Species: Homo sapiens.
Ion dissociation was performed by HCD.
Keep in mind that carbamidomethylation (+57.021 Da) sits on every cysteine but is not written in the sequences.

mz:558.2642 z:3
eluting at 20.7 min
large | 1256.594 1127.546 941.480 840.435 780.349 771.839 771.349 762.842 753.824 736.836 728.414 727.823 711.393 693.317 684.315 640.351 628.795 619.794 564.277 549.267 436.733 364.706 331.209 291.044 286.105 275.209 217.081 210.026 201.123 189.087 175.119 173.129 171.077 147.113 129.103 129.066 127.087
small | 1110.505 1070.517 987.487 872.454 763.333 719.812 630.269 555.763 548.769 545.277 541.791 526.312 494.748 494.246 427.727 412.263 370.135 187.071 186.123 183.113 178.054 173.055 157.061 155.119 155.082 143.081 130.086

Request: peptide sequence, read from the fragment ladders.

Precursor m/z 558.2642 at 3+ works out to 1671.771 Da neutral mass.

Series: y; read from: C-terminus; start: water plus a proton (19.018):
y1 147.113: +128.095 = K
y2 275.209: +128.096 = K
y3 412.263: +137.054 = H
y4 526.312: +114.049 = N
y5 640.351: +114.039 = N
y6 711.393: +71.042 = A
y7 840.435: +129.042 = E
y8 941.480: +101.045 = T
y9 1070.517: +129.037 = E
y10 1127.546: +57.029 = G
y11 1256.594: +129.048 = E
Step from the last y ion to MH+: 416.18 = residues not identified by this step

Sequence with mass gaps: <416.18>EGETEANNHKK.

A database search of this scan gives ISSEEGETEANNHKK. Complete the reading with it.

Gap 416.18 -> ISSE (416.191)
Calculated mass 1671.770 Da; observed 1671.771 Da.

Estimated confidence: almost certain, 99%
Peak annotations:
  129.103 y1-H2O
  130.086 y1-NH3
  147.113 y1
  173.129 a2
  183.113 b2-H2O
  187.071 int(EG)
  189.087 int(SE-CO)
  201.123 b2
  217.081 int(SE)
  275.209 y2
  412.263 y3
  494.246 int(NNHK)
  526.312 y4
  555.763 y10-NH3^2+
  564.277 y10^2+
  619.794 y11-H2O^2+
  628.795 y11^2+
  640.351 y5
  684.315 y12-H2O^2+
  693.317 y12^2+
  711.393 y6
  727.823 y13-H2O^2+
  736.836 y13^2+
  771.349 y14-H2O^2+
  771.839 y14-NH3^2+
  780.349 y14^2+
  840.435 y7
  941.480 y8
  1070.517 y9
  1110.505 y10-NH3
  1127.546 y10
  1256.594 y11